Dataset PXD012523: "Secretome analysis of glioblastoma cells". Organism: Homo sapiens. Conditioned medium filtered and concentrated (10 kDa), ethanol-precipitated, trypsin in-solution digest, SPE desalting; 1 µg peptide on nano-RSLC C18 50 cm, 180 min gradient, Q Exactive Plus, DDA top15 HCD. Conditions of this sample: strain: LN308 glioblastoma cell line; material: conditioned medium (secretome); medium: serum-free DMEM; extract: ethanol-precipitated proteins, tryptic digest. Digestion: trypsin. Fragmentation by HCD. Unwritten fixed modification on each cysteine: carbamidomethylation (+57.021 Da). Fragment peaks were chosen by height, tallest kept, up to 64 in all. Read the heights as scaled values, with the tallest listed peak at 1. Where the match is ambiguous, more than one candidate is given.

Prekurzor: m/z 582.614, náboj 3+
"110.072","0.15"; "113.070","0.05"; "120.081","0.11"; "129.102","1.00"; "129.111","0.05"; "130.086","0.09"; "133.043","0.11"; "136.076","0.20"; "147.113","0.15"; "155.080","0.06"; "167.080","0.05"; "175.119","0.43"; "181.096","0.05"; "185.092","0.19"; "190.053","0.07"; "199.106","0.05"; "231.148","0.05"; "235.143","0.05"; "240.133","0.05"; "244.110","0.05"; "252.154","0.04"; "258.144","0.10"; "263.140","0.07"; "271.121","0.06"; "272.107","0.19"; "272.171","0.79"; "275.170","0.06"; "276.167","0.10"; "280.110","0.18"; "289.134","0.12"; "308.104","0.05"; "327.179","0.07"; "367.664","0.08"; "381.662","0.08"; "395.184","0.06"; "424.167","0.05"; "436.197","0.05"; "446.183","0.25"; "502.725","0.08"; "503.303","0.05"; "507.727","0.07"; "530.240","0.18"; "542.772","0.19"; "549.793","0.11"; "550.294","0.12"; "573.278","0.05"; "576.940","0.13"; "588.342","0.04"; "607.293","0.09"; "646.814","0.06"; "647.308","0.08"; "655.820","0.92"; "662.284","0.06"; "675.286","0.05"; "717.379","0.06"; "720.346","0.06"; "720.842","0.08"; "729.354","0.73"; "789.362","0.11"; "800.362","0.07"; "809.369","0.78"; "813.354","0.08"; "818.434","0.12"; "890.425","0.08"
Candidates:
* KCFPESYTTEATRR (high)
Intensity explained: 49%
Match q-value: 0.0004
Order taken from the database: S6-E10, A11-R13
What each peak is:
imm F 120.08
imm C(cam) 133.04
imm Y 136.08
y1 175.12
y4^2+ 252.15
b2-H2O 271.12
b2-NH3 272.11
internal CF-CO 280.11
b2 289.13
internal CF 308.10
b3 436.20
y4 503.30
y9^2+ 542.77
precursor-NH3^3+ 576.94
y10^2+ 607.29
y11-H2O^2+ 646.81
y11-NH3^2+ 647.31
y11^2+ 655.82
y12-H2O^2+ 720.35
y12-NH3^2+ 720.84
y12^2+ 729.35
y13-H2O^2+ 800.36
y13^2+ 809.37